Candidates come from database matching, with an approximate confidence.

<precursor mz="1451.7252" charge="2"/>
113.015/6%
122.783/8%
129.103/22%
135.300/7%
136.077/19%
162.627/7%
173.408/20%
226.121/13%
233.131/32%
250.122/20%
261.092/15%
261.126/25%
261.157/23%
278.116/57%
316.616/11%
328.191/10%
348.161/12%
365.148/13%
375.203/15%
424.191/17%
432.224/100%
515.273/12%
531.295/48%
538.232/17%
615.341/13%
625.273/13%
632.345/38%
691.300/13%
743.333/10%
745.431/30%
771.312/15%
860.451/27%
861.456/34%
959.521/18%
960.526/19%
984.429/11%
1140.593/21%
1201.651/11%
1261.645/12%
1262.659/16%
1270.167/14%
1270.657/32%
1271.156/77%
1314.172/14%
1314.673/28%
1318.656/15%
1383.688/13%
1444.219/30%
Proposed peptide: NYSPYYNTIDDLKDQIVDLTVGNNK
ID confidence: highly likely, 90%
Next best: none found
PTMs: none; Chemical formula: C128H196N32O45; Mass error: +11.2 ppm; Protein match: Keratin, type I cytoskeletal 9 (KRT9, P35527); Residues: 200-224; Protein's organism: Homo sapiens; Precursor neutral mass: 2901.436 Da; Order not shown by the fragments: N1-Y2, P4-Y5, Y6-I16, N24-K25
Interpreted peaks: 261.157 -> y2; 375.203 -> y3; 432.224 -> y4; 531.295 -> y5; 632.345 -> y6; 745.431 -> y7; 860.451 -> y8; 959.521 -> y9; 278.116 -> b2; 365.148 -> b3; 625.273 -> b5; 129.103 -> y1-H2O; 261.092 -> b2-NH3; 771.312 -> b6-NH3; 250.122 -> a2; 233.131 -> int PY-CO; 261.126 -> int PY; 328.191 -> int IVD; 348.161 -> int YSP; 424.191 -> int PYY; 538.232 -> int PYYN; 136.077 -> immonium Y; 960.526 -> y9 isotope

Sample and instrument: Organism(s): Homo sapiens. The sample: strain: A375; material: cell lysate; treatment: RNA pulldown bait EGFP RNA (control); extract: RNA pulldown, in-gel trypsin digest. Protein digestion was performed with trypsin. The spectra come from Orbitrap Fusion, and fragmentation was by HCD.